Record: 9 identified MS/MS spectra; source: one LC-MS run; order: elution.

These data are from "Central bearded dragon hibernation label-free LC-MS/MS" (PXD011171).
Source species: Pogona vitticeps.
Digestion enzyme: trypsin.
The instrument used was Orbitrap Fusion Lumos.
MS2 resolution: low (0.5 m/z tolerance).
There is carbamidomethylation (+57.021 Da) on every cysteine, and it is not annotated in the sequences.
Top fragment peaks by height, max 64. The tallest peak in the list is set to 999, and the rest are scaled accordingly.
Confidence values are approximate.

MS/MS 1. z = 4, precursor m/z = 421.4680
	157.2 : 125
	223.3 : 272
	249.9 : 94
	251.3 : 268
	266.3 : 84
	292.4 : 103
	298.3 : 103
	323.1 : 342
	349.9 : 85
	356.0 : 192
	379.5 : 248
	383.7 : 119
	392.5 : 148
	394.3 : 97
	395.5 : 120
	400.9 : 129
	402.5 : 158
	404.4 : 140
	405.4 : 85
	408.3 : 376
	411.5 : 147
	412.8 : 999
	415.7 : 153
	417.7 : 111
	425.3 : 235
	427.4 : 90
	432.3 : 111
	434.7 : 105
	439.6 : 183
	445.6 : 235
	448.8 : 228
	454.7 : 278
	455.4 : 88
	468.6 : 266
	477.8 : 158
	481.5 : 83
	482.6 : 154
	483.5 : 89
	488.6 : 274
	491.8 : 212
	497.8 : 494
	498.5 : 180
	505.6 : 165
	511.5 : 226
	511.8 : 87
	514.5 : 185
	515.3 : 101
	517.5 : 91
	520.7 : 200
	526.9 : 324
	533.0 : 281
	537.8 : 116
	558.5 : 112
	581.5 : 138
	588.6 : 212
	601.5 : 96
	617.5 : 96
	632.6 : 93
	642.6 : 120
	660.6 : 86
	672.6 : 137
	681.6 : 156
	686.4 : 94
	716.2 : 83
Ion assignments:
m/z 323.1: b(5)²⁺
m/z 533.0: b(8)²⁺ +YEK
m/z 581.5: b(9)²⁺ +P
m/z 681.6: b(11)²⁺ +AE
m/z 497.8: b(12)³⁺ +E
m/z 526.9: b(13)³⁺ +S
Likeliest peptide: HIKHKYEKPAEESS
Certainty: firm, 98%
Formula: C74H115N21O24; Order not fixed by the main ion series: H1-K5, Y6-K8, A10-E11

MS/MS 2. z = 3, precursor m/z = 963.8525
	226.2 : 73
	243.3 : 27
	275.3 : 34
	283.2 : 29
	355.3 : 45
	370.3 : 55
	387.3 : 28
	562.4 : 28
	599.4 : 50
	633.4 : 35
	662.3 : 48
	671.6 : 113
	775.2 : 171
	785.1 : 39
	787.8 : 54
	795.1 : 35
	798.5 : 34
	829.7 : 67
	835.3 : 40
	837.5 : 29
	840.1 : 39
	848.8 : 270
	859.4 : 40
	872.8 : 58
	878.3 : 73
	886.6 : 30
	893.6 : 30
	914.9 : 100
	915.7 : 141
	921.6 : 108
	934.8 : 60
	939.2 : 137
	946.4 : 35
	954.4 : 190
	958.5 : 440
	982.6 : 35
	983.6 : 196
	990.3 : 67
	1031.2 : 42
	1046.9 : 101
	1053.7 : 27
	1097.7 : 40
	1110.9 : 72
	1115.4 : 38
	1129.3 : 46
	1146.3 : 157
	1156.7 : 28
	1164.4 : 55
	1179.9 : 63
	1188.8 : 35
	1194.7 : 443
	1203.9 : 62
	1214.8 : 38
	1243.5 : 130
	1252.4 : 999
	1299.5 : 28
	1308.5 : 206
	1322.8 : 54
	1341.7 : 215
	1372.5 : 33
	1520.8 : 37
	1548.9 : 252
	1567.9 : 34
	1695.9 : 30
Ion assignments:
m/z 275.3: y(2) +KK
m/z 562.4: y(5) +TGE
m/z 633.4: y(6) +A
m/z 886.6: y(9) +GPV
m/z 983.6: y(10) +P
m/z 1097.7: y(11) +N
m/z 1194.7: y(12) +P
m/z 1322.8: y(13) +K
m/z 1548.9: y(15) +PE
m/z 775.2: y(15)²⁺
m/z 990.3: y(20)²⁺
m/z 1046.9: y(21)²⁺ +I
m/z 1110.9: y(22)²⁺ +K
m/z 1146.3: y(23)²⁺ +A
m/z 1203.9: y(24)²⁺ +D
m/z 1252.4: y(25)²⁺ +P
m/z 599.4: b(6)
m/z 798.5: b(8) +AK
m/z 982.6: b(10) +IA
m/z 1156.7: b(12) +SS
m/z 1341.7: b(14) +GK
m/z 671.6: b(14)²⁺
m/z 1567.9: b(16) +PE
m/z 1695.9: b(17) +K
m/z 848.8: b(17)²⁺
m/z 1031.2: b(21)²⁺
m/z 1129.3: b(23)²⁺ +PV
m/z 1308.5: b(27)²⁺
m/z 1372.5: b(28)²⁺ +K
m/z 370.3: b(4)-NH3
m/z 893.6: b(9)-H2O
m/z 954.4: y(19)²⁺ or b(19)²⁺
m/z 1243.5: y(25)-H2O²⁺ or b(26)²⁺
Likeliest peptide: SGNKPDAKIASSGKPEKPNPGPVATGEKK
Certainty: firm, 99%
Formula: C124H209N37O42; Order not fixed by the main ion series: S1-K4, G13-K14, P15-E16, P22-V23, T25-E27

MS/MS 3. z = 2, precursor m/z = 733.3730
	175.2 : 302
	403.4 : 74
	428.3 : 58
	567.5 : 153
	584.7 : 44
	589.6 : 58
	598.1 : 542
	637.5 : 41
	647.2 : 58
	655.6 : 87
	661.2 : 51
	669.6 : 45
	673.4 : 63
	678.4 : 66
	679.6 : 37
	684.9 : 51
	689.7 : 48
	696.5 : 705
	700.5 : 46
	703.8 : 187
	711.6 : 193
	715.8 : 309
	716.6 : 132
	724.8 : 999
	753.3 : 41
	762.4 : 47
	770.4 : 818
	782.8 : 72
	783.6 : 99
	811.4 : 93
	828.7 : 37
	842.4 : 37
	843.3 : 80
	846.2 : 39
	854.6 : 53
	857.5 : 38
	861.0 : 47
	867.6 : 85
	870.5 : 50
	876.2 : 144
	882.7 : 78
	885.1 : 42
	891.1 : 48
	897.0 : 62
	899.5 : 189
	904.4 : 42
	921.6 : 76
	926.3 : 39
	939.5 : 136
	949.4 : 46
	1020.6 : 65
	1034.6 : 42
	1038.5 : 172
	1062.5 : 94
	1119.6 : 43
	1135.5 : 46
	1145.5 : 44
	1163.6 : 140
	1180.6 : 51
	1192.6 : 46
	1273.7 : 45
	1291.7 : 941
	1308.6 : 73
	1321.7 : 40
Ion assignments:
m/z 175.2: y(1) +R
m/z 567.5: y(4) +YTK
m/z 696.5: y(5) +E
m/z 811.4: y(6) +D
m/z 939.5: y(7) +Q
m/z 1038.5: y(8) +V
m/z 598.1: y(9)²⁺ +R
m/z 428.3: b(4)
m/z 770.4: b(7) +VQD
m/z 899.5: b(8) +E
m/z 1062.5: b(9) +Y
m/z 1163.6: b(10) +T
m/z 1291.7: b(11) +K
m/z 678.4: y(5)-H2O
m/z 921.6: y(7)-H2O
m/z 1020.6: y(8)-H2O
m/z 637.5: b(6)-H2O
m/z 753.3: b(7)-NH3
m/z 1145.5: b(10)-H2O
m/z 1273.7: b(11)-H2O
m/z 1034.6: a(9)
m/z 655.6: y(10)²⁺ or b(6)
m/z 724.8: parent-H2O²⁺
m/z 679.6: y(5)-H2O iso1
Likeliest peptide: GVDRVQDEYTKR
Certainty: firm, 99%
Formula: C61H100N20O22; Order not fixed by the main ion series: G1-D3

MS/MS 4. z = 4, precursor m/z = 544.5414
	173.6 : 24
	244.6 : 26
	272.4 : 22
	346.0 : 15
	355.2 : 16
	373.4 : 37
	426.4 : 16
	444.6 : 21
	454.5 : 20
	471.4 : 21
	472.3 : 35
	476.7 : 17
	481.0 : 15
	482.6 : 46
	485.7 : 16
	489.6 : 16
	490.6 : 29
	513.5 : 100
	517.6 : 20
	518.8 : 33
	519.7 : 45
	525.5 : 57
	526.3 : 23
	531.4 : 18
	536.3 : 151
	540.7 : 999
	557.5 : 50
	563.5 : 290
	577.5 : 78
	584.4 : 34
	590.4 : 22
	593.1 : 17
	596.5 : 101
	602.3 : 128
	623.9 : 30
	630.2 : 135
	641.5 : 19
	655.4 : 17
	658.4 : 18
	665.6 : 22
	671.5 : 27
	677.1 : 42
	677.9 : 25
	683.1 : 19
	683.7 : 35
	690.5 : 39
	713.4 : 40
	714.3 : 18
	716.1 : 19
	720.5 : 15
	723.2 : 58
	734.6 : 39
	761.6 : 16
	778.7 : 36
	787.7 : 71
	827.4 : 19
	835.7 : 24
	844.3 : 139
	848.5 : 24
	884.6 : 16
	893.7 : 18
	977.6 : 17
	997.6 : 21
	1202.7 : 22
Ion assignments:
m/z 577.5: y(5)
m/z 690.5: y(6) +L
m/z 848.5: y(8) +SA
m/z 977.6: y(9) +E
m/z 1202.7: y(11) +PK
m/z 723.2: y(13)²⁺ +NK
m/z 787.7: y(14)²⁺ +E
m/z 844.3: y(15)²⁺ +L
m/z 563.5: y(15)³⁺
m/z 596.5: y(16)³⁺ +V
m/z 630.2: y(17)³⁺ +T
m/z 602.3: b(5)
m/z 536.3: b(9)²⁺
m/z 471.4: b(4)-H2O
m/z 584.4: b(5)-H2O
m/z 713.4: b(6)-H2O
m/z 714.3: b(6)-H2O iso1
Likeliest peptide: QCTVLENKPKESALSKSQK
Certainty: firm, 99%
Formula: C91H159N27O32S; Order not fixed by the main ion series: Q1-C2, N7-K8, S12-A13, S15-K19

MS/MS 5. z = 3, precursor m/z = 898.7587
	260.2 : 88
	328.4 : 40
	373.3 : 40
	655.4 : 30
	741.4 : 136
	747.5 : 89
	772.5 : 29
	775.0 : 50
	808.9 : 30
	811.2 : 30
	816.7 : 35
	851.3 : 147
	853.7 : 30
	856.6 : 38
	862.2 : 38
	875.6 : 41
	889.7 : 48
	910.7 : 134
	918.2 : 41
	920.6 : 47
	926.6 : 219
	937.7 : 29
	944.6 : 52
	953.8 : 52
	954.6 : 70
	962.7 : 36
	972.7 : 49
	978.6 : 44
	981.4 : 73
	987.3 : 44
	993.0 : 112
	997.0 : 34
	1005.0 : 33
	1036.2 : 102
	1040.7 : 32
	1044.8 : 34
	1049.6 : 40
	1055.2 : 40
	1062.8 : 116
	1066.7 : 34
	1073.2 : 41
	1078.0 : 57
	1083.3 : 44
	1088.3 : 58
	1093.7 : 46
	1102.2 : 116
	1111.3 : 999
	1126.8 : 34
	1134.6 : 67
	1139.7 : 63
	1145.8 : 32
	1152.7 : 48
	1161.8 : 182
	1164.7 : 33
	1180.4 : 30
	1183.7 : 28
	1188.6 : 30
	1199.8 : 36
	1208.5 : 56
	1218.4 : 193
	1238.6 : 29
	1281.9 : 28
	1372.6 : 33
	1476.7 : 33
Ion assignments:
m/z 655.4: y(12)²⁺
m/z 747.5: y(14)²⁺ +PS
m/z 910.7: y(17)²⁺ +PTQ
m/z 1062.8: y(20)²⁺ +GCS
m/z 1111.3: y(21)²⁺ +P
m/z 741.4: y(21)³⁺
m/z 1161.8: y(22)²⁺ +T
m/z 1218.4: y(23)²⁺ +L
m/z 260.2: b(2) +MQ
m/z 373.3: b(3) +L
m/z 978.6: y(9)-H2O
m/z 1102.2: y(21)-H2O²⁺
Likeliest peptide: MQLTPGCSPTQPSPESFSASATRTR
Certainty: firm, 99%
Formula: C111H180N34O40S2; Order not fixed by the main ion series: M1-Q2, G6-S8, P9-Q11, P12-S13, P14-R25

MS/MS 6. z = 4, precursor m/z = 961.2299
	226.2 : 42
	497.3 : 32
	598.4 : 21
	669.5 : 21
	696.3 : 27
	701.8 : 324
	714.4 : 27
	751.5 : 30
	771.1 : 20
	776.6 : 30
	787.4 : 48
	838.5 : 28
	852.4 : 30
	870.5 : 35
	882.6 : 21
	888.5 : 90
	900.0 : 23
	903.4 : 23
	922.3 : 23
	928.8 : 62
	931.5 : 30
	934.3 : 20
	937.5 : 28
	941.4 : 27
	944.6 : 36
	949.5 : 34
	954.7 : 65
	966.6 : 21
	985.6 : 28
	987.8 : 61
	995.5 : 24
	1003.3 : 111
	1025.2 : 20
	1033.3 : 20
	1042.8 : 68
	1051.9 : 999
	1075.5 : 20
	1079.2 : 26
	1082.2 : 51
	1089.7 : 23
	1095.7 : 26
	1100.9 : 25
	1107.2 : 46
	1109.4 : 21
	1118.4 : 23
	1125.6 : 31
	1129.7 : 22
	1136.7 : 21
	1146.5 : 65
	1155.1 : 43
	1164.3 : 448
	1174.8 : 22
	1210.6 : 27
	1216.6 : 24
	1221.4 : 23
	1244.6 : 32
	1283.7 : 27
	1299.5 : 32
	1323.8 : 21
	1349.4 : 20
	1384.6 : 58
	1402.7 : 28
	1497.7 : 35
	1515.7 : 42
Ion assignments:
m/z 751.5: y(6)
m/z 838.5: y(7) +S
m/z 966.6: y(8) +Q
m/z 1003.3: y(18)²⁺
m/z 1051.9: y(19)²⁺ +P
m/z 701.8: y(19)³⁺
m/z 1164.3: y(21)²⁺ +PQ
m/z 1349.4: y(25)²⁺
m/z 787.4: b(8)
m/z 888.5: b(9) +T
m/z 985.6: b(10) +P
m/z 1244.6: b(12) +CV
m/z 1402.7: b(14) +GT
m/z 1515.7: b(15) +I
m/z 1323.8: b(26)²⁺
m/z 870.5: b(9)-H2O
m/z 1384.6: b(14)-H2O
m/z 1497.7: b(15)-H2O
Likeliest peptide: SSPACGQVTPCVGTIPQPPGPTQQLSTEQSPHTLRK
Certainty: good, 90%
Formula: C162H265N49O55S2; Order not fixed by the main ion series: S1-V8, G13-T14, P16-Q17, P19-S26, T27-E28, P31-K36

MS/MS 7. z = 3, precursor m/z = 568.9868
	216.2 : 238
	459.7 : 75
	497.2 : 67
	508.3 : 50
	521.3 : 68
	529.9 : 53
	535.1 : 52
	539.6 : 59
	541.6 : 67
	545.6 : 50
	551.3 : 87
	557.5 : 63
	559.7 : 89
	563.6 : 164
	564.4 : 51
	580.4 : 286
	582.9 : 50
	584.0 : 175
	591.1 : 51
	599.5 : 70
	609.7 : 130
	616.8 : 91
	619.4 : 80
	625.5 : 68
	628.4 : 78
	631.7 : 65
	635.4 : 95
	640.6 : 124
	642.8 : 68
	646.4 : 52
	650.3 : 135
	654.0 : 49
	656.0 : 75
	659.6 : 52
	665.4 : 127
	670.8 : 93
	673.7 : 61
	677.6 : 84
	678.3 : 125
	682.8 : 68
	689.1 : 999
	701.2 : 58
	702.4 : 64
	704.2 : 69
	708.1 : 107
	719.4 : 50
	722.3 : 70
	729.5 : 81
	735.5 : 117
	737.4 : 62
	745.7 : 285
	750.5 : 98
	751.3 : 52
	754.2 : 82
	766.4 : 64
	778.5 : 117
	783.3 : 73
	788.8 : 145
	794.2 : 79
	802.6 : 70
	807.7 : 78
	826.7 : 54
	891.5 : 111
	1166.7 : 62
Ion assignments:
m/z 650.3: y(5)
m/z 778.5: y(6) +K
m/z 891.5: y(7) +L
m/z 1166.7: y(9) +FK
m/z 640.6: y(10)²⁺ +I
m/z 689.1: y(11)²⁺ +P
m/z 745.7: y(12)²⁺ +L
m/z 802.6: y(13)²⁺ +N
m/z 216.2: b(2) +TN
m/z 584.0: y(9)²⁺ or b(10)-H2O²⁺
Likeliest peptide: TNLPIFKLKESCVR
Certainty: firm, 99%
Formula: C76H129N21O21S; Order not fixed by the main ion series: F6-K7, E10-R14

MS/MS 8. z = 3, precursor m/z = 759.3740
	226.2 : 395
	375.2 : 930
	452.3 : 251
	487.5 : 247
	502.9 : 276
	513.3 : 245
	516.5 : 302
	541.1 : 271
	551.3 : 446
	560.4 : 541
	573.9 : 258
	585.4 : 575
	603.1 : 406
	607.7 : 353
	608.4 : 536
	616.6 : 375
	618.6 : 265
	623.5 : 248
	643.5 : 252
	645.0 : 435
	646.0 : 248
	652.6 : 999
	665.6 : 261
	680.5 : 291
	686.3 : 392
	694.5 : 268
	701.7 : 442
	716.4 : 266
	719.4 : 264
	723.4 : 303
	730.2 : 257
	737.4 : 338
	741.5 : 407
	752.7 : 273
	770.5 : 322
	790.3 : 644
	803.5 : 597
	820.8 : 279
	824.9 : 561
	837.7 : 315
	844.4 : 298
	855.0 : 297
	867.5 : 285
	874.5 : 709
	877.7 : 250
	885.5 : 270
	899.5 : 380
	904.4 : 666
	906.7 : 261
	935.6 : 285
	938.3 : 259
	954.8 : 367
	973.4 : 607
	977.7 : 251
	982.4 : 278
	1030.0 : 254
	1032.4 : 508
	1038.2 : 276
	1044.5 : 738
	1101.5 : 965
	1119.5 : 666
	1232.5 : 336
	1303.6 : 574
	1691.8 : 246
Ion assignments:
m/z 375.2: y(3) +PKM
m/z 585.4: y(5) +PI
m/z 716.4: y(6) +M
m/z 803.5: y(7) +S
m/z 874.5: y(8) +A
m/z 973.4: y(9) +V
m/z 487.5: y(9)²⁺
m/z 1044.5: y(10) +A
m/z 790.3: b(7)
m/z 452.3: b(8)²⁺ +I
m/z 1119.5: b(10) +ES
m/z 560.4: b(10)²⁺
m/z 1232.5: b(11) +I
m/z 616.6: b(11)²⁺
m/z 1303.6: b(12) +A
m/z 652.6: b(12)²⁺
m/z 701.7: b(13)²⁺ +V
m/z 737.4: b(14)²⁺ +A
m/z 1691.8: b(16) +SM
m/z 551.3: b(10)-H2O²⁺
m/z 643.5: b(12)-H2O²⁺
m/z 1032.4: b(9) or y(19)²⁺
Likeliest peptide: RGTDECAIESIAVASMPIPKM
Certainty: firm, 99%
Formula: C95H162N26O32S3; Order not fixed by the main ion series: R1-A7, E9-S10, P17-I18, P19-M21

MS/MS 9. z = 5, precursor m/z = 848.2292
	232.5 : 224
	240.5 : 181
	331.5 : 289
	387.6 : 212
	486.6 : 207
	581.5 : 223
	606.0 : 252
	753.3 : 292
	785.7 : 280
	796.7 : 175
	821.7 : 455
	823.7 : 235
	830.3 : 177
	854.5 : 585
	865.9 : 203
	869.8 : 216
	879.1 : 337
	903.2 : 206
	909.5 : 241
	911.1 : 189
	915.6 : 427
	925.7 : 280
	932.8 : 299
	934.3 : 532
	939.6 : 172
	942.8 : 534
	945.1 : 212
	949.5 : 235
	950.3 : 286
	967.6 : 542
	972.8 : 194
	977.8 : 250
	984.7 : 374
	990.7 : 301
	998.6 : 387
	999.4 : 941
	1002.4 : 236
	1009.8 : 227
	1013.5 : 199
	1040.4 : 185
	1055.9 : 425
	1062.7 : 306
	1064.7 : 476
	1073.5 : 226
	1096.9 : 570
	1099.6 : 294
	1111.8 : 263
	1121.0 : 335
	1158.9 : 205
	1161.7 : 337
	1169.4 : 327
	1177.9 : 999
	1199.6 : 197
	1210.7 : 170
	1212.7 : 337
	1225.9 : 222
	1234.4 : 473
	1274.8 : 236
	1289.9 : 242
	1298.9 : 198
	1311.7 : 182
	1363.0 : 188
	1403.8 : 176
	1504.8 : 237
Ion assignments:
m/z 915.6: y(8)
m/z 1062.7: y(9) +F
m/z 1161.7: y(10) +V
m/z 1274.8: y(11) +I
m/z 1403.8: y(12) +E
m/z 1504.8: y(13) +T
m/z 1055.9: y(18)²⁺
m/z 1234.4: y(21)²⁺ +IDE
m/z 1363.0: y(23)²⁺ +EQ
m/z 932.8: y(24)³⁺ +A
m/z 854.5: b(8)
m/z 967.6: b(9) +L
m/z 1210.7: b(11) +KD
m/z 606.0: b(11)²⁺
m/z 1064.7: b(19)²⁺
m/z 1121.0: b(20)²⁺ +I
m/z 1298.9: b(23)²⁺ +LQN
m/z 949.5: b(9)-H2O
m/z 939.6: a(9)
m/z 581.5: y(10)²⁺ or b(5)
m/z 785.7: y(20)³⁺ or b(21)³⁺
m/z 821.7: y(14)²⁺ or b(15)²⁺
m/z 942.8: b(17)²⁺ or y(16)²⁺
m/z 1177.9: y(20)²⁺ or b(21)²⁺
Likeliest peptide: ACVIHGTDLKDMTAEQIDEILQNHTEIVFARTSPQQK
Certainty: firm, 99%
Formula: C181H294N52O61S2; Order not fixed by the main ion series: A1-D8, K10-D11, M12-T13, E15-Q16, I17-E19, L21-N23, A30-K37